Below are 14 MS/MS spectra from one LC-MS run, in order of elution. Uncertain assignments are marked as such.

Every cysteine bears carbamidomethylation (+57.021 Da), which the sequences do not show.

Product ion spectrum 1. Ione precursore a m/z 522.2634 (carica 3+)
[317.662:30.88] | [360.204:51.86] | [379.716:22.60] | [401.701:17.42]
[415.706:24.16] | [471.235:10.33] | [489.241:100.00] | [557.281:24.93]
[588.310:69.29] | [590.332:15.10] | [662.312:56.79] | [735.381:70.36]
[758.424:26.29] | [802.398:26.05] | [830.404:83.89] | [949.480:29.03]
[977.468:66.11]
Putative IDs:
1. AYR(+14.02)PCPAFVEAGGR (0.35)
2. other (0.65)
Precursor neutral mass: 1563.768 Da
Peak identities:
360.204,y(4)
415.706,b(7)++
471.235,y(5)-H2O
489.241,y(5)
588.310,y(6)
662.312,b(5)
735.381,y(7)
830.404,b(7)
949.480,a(8)
977.468,b(8)

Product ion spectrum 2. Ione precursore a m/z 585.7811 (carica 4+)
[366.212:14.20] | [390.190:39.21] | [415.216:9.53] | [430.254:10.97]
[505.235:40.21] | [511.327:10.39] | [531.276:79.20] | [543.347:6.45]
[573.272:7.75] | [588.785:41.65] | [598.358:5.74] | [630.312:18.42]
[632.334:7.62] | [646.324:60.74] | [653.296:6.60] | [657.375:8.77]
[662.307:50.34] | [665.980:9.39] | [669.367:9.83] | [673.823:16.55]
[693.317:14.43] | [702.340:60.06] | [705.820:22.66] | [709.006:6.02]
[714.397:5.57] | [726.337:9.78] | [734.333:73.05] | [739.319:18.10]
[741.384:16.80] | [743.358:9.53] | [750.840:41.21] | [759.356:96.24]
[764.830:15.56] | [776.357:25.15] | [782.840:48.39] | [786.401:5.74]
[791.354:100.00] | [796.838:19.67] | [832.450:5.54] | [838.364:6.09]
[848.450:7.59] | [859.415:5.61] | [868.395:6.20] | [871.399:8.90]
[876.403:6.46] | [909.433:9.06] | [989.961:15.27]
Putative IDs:
1. TDKPFGINGSM(+31.99)DLRDGVDASGR (0.35)
2. other (0.65)
Precursor neutral mass: 2339.095 Da
Peak identities:
505.235,y(5)
646.324,b(6)
653.296,y(12)-H2O++
662.307,y(12)++
665.980,y(19)+++
705.820,y(13)++
734.333,y(14)++
776.357,y(8)
782.840,y(15)-NH3++
791.354,y(15)++
876.403,y(17)++
909.433,b(17)-H2O++
989.961,y(19)-NH3++

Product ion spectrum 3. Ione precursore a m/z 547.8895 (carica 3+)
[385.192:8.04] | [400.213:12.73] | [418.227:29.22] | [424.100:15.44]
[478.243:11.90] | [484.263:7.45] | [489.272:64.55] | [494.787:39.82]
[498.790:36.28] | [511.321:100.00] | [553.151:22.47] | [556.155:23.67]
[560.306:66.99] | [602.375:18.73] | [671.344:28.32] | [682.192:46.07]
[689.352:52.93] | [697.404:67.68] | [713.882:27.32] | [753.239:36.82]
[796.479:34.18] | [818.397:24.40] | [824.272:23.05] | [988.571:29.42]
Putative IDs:
1. LQEEEAAEEAAEAAK with an iron(III) ion in place of three protons (+52.911 Da) (unlocalised) (0.90)
Precursor neutral mass: 1640.647 Da
Peak identities:
418.227,y(4)
424.100,b(3)
489.272,y(5)
553.151,b(4)
560.306,y(6)
671.344,y(7)-H2O
682.192,b(5)
689.352,y(7)
753.239,b(6)
818.397,y(8)
824.272,b(7)

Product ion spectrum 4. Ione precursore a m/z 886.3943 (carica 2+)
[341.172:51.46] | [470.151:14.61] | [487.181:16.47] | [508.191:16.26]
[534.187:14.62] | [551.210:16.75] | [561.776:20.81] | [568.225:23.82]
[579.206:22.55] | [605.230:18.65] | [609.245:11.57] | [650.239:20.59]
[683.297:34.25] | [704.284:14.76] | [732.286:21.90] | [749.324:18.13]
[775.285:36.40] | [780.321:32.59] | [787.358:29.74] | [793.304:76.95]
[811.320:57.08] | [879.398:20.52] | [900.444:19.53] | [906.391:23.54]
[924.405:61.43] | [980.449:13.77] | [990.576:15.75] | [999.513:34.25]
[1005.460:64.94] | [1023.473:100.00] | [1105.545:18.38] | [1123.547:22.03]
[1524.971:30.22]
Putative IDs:
1. YDDNAAVVIDQEGNPK and an aluminium ion in place of three protons (+23.958 Da), position not fixed by the fragments (0.40)
2. other (0.60)
Precursor neutral mass: 1770.774 Da
Peak identities:
551.210,y(5)-NH3
561.776,y(10)++
568.225,y(5)
579.206,b(5)
650.239,b(6)
732.286,b(7)-NH3
749.324,b(7)
793.304,y(7)-H2O
811.320,y(7)
906.391,y(8)-H2O
924.405,y(8)
1005.460,y(9)-H2O
1023.473,y(9)

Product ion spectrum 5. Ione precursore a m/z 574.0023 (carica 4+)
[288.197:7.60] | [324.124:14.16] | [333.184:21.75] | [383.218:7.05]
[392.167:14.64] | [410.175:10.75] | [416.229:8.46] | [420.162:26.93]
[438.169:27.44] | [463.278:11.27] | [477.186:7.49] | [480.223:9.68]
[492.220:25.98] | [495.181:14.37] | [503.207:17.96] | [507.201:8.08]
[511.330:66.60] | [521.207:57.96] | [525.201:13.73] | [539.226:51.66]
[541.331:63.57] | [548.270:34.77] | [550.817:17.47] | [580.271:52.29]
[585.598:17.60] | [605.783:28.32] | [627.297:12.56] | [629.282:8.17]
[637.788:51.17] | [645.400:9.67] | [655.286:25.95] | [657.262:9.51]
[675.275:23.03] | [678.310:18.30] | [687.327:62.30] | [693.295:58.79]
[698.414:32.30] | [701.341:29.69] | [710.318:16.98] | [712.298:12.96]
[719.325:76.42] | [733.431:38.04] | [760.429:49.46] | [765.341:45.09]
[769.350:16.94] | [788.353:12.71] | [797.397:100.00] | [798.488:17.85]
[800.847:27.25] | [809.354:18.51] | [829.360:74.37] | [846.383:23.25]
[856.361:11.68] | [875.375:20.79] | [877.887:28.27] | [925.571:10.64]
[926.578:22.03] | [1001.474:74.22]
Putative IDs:
1. EHGNTPGYYDGRYW(+15.99)TM(+15.99)WK (0.20)
2. EHGNTPGYYDGRYWTM(+15.99)W(+15.99)K (0.15)
3. other (0.65)
Precursor neutral mass: 2291.980 Da
Peak identities (top candidate):
410.175,a(4)
416.229,y(3)-CH4SO
420.162,b(4)-H2O
438.169,b(4)
480.223,y(3)
492.220,int. YDGR
521.207,b(5)-H2O
539.226,b(5)
548.270,y(8)-CH4SO++
580.271,y(8)++
585.598,y(13)+++
605.783,y(9)-CH4SO++
629.282,y(9)-NH3++
637.788,y(9)++
675.275,b(7)-H2O
693.295,b(7)
710.318,y(10)-H2O++
719.325,y(10)++
765.341,y(5)-H2O
800.847,y(11)++
829.360,y(12)++
856.361,b(8)
877.887,y(13)++

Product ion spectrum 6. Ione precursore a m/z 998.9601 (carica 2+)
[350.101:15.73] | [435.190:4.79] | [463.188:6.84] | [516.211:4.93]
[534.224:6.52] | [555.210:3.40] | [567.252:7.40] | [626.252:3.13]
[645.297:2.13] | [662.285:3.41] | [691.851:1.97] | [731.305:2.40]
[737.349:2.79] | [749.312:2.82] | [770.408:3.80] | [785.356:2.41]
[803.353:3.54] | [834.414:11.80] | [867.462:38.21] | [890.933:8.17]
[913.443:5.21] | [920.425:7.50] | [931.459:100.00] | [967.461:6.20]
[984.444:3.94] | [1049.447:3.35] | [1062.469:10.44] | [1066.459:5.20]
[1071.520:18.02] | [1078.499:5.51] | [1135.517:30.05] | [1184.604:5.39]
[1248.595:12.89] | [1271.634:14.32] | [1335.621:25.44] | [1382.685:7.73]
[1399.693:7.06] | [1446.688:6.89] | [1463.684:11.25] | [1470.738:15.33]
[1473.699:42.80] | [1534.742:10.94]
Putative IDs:
1. M(+15.99)SDLAQSLGM(+31.99)PPGLSEGMK (0.30)
2. M(+15.99)SDLAQSLGMPPGLSEGM(+31.99)K (0.10)
3. other (0.60)
Precursor neutral mass: 1995.906 Da
Peak identities (top candidate):
350.101,b(3)
435.190,a(4)
463.188,b(4)
516.211,b(5)-H2O
534.224,b(5)
662.285,b(6)
731.305,b(7)-H2O
749.312,b(7)
1078.499,y(10)
1135.517,y(11)
1248.595,y(12)
1335.621,y(13)
1446.688,b(14)
1463.684,y(14)
1534.742,y(15)

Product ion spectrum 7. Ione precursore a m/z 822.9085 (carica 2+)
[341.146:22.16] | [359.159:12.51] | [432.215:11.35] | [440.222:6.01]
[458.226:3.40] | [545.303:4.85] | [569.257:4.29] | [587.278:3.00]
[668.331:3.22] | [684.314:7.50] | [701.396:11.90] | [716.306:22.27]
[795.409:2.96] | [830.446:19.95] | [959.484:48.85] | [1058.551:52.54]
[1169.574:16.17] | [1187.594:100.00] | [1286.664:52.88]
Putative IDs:
1. ETQVEVEEK(+27.99)LAEGR (0.90)
Mods: formylation on K9 | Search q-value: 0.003 | Precursor neutral mass: 1643.802 Da | Order not shown by the fragments: E1-Q3, L10-R14
Peak identities:
341.146,b(3)-H2O
359.159,b(3)
458.226,b(4)
545.303,y(5)
569.257,b(5)-H2O
668.331,b(6)-H2O
701.396,y(6)
830.446,y(7)
959.484,y(8)
1058.551,y(9)
1169.574,y(10)-H2O
1187.594,y(10)
1286.664,y(11)

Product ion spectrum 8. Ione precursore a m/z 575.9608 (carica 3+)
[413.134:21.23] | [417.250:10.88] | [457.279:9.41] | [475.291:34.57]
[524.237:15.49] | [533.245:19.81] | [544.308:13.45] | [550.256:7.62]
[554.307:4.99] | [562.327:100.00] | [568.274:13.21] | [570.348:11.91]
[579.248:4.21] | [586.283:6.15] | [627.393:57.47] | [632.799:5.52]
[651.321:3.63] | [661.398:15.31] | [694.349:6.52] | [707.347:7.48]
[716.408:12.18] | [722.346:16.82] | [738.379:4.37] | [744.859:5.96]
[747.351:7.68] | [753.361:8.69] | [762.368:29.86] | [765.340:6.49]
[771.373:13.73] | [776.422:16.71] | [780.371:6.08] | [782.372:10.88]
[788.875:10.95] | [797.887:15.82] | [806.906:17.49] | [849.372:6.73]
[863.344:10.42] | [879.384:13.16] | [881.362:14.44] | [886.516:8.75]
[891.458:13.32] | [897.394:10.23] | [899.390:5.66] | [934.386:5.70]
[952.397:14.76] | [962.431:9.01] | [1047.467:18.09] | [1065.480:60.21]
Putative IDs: not identified
Precursor neutral mass: 1724.861 Da

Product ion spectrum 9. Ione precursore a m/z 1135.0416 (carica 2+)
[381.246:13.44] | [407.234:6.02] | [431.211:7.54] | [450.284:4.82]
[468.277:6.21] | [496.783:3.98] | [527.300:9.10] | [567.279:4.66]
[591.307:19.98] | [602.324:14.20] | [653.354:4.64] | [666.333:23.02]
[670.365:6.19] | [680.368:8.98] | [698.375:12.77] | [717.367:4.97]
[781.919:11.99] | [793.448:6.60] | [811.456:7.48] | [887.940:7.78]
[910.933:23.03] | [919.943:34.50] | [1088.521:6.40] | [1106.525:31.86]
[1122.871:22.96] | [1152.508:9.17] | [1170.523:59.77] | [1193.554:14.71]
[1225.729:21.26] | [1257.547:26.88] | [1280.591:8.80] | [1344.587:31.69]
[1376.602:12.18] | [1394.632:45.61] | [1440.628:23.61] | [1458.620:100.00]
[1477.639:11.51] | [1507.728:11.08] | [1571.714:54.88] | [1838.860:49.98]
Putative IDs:
1. LTESPGLINSSPYEDGW(+15.99)M(+15.99)IK (0.40)
2. other (0.60)
Precursor neutral mass: 2268.069 Da
Peak identities:
407.234,y(3)
431.211,b(4)
567.279,b(6)-H2O
666.333,y(5)
680.368,b(7)-H2O
698.375,b(7)
793.448,b(8)-H2O
811.456,b(8)
887.940,y(16)-CH4SO++
910.933,y(16)-H2O++
919.943,y(16)++
1106.525,y(9)-CH4SO
1152.508,y(9)-H2O
1170.523,y(9)
1193.554,y(10)-CH4SO
1257.547,y(10)
1280.591,y(11)-CH4SO
1344.587,y(11)
1394.632,y(12)-CH4SO
1440.628,y(12)-H2O
1458.620,y(12)
1571.714,y(13)
1838.860,y(16)

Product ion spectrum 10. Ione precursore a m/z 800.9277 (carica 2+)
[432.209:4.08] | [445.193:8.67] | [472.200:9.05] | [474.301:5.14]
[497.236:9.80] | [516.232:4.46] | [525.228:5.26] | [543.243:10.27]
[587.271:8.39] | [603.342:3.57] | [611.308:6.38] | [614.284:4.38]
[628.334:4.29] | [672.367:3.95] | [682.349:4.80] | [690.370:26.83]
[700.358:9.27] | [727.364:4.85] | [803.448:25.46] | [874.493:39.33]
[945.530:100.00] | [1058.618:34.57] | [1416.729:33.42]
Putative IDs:
1. ALDS(+27.99)QIAALSEDIVK (0.80)
2. other (0.20)
Precursor neutral mass: 1599.841 Da
Peak identities:
445.193,int. LSED
474.301,y(4)
525.228,b(5)-H2O
543.243,b(5)
603.342,y(5)
672.367,y(6)-H2O
690.370,y(6)
700.358,y(13)-NH3++
727.364,b(7)
803.448,y(7)
874.493,y(8)
945.530,y(9)
1058.618,y(10)
1416.729,y(13)

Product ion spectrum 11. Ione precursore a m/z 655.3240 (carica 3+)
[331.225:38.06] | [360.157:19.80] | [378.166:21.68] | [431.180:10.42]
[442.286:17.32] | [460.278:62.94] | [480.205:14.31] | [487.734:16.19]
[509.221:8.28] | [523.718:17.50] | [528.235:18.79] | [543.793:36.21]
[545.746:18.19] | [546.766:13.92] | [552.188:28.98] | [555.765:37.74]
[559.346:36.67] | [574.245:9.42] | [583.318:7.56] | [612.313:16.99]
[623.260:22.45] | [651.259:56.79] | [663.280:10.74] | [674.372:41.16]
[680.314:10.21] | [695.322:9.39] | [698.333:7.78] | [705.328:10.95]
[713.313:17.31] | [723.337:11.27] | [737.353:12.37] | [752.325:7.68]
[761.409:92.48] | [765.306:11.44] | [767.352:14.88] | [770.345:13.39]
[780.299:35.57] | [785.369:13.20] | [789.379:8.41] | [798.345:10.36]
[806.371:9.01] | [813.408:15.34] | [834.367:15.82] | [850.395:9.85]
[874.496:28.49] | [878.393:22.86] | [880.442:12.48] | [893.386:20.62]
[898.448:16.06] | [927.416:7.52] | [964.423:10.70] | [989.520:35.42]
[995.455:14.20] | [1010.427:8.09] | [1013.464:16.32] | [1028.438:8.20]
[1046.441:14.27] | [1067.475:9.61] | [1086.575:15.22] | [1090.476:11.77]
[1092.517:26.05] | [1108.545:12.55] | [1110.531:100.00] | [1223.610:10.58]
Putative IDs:
1. FETLSYLPDLSDVELAK with an aluminium ion in place of three protons (+23.958 Da) (unlocalised) (0.90)
Precursor neutral mass: 1962.950 Da
Peak identities:
360.157,b(3)-H2O
378.166,b(3)
431.180,int. SDVE
460.278,y(4)
546.766,y(10)-H2O++
552.188,int. PD(+23.96)LSD
555.765,y(10)++
559.346,y(5)
612.313,y(11)++
651.259,int. PD(+23.96)LSDV
674.372,y(6)
723.337,b(6)-H2O
737.353,y(13)++
761.409,y(7)
874.496,y(8)
995.455,y(9)-H2O
1013.464,y(9)
1090.476,b(9)
1092.517,y(10)-H2O
1110.531,y(10)
1223.610,y(11)

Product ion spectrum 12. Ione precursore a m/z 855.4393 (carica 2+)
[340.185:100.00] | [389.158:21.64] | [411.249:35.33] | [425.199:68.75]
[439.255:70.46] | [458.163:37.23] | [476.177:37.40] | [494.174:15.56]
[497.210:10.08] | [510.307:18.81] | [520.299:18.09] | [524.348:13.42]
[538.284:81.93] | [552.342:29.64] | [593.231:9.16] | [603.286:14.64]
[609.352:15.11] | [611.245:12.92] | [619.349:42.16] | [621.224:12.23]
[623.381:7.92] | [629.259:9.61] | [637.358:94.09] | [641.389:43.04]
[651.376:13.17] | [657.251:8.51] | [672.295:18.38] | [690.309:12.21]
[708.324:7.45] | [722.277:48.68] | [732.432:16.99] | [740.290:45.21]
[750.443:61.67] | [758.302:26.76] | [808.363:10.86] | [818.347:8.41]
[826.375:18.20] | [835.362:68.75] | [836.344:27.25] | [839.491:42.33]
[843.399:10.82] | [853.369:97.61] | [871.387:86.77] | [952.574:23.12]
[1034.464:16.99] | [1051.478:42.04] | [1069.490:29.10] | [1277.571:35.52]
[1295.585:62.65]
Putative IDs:
1. ENYSYTLPTPELVLA (0.90)
Mods: none | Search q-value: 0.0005 | Precursor neutral mass: 1708.864 Da | Order not shown by the fragments: E1-Y5, P8-T9, P10-E11, L12-A15
Peak identities:
439.255,int. PELV
476.177,b(4)-H2O
552.342,int. PELVL
623.381,y(6)-H2O
629.259,a(5)
637.358,int. PTPELV
641.389,y(6)
657.251,b(5)
740.290,b(6)-H2O
758.302,b(6)
839.491,y(8)
853.369,b(7)-H2O
871.387,b(7)
952.574,y(9)
1051.478,b(9)-H2O
1069.490,b(9)
1277.571,b(11)-H2O
1295.585,b(11)

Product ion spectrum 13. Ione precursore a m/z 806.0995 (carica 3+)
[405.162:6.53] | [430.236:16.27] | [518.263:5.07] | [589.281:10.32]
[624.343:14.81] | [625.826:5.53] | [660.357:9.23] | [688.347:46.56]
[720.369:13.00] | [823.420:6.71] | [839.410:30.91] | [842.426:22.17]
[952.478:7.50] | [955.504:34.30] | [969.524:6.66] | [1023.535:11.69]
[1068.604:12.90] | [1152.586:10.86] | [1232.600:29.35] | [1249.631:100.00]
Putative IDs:
1. WAM(+15.99)LAVPGILVPEALGYGNW(+15.99)VK (0.45)
2. W(+15.99)AMLAVPGILVPEALGYGNW(+15.99)VK (0.25)
3. other (0.30)
Precursor neutral mass: 2415.277 Da
Peak identities (top candidate):
405.162,b(3)
589.281,b(5)
660.357,a(6)
688.347,b(6)
839.410,y(7)
842.426,b(8)
952.478,y(8)
955.504,b(9)
1023.535,y(9)
1068.604,b(10)
1152.586,y(10)
1232.600,y(11)-NH3
1249.631,y(11)

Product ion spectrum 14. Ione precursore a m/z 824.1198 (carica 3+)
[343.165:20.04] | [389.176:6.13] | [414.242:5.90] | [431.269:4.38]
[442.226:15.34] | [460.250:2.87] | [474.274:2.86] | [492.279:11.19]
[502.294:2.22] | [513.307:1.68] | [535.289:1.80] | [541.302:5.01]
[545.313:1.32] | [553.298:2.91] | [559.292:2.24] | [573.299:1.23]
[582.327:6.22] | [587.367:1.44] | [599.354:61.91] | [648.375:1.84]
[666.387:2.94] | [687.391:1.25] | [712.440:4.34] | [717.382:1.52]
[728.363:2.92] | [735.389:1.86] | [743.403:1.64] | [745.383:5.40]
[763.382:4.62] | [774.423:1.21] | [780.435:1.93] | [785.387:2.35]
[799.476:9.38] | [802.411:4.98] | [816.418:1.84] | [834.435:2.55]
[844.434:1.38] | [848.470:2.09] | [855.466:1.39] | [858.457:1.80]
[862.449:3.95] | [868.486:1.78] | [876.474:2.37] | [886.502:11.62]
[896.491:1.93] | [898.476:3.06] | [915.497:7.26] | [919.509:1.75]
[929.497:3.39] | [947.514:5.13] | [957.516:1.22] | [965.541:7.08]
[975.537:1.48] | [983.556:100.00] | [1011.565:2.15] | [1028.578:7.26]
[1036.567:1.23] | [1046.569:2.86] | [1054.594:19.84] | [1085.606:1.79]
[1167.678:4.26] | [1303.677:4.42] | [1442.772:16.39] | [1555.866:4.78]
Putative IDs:
1. DLNVVGFGLIGW(+31.99)LAPSSIPAINGK (0.90)
Mods: dioxidation on W12 | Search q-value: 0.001 | Precursor neutral mass: 2469.338 Da | Order not shown by the fragments: D1-N3, G6-F7, I21-K24
Peak identities:
343.165,b(3)
414.242,y(4)-NH3
431.269,y(4)
442.226,b(4)
492.279,y(10)++
502.294,y(5)
513.307,a(5)
541.302,b(5)
553.298,int. PSSIPA
582.327,y(6)-NH3
599.354,y(6)
712.440,y(7)
728.363,b(7)-NH3
745.383,b(7)
774.423,a(8)
785.387,b(8)-NH3
799.476,y(8)
802.411,b(8)
868.486,y(9)-H2O
886.502,y(9)
898.476,b(9)-NH3
915.497,b(9)
965.541,y(19)++
983.556,y(10)
1011.565,b(10)-NH3
1028.578,b(10)
1036.567,y(11)-H2O
1054.594,y(11)
1085.606,b(11)
1167.678,y(12)
1303.677,b(12)
1442.772,y(14)
1555.866,y(15)

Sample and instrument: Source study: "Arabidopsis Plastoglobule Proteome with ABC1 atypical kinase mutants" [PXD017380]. Organism(s): Arabidopsis thaliana. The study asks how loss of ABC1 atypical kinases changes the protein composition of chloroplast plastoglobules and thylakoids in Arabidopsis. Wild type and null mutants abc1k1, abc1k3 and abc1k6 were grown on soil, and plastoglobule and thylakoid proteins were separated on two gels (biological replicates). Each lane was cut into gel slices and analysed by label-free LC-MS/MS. Digest: trypsin. Data were collected on Q Exactive.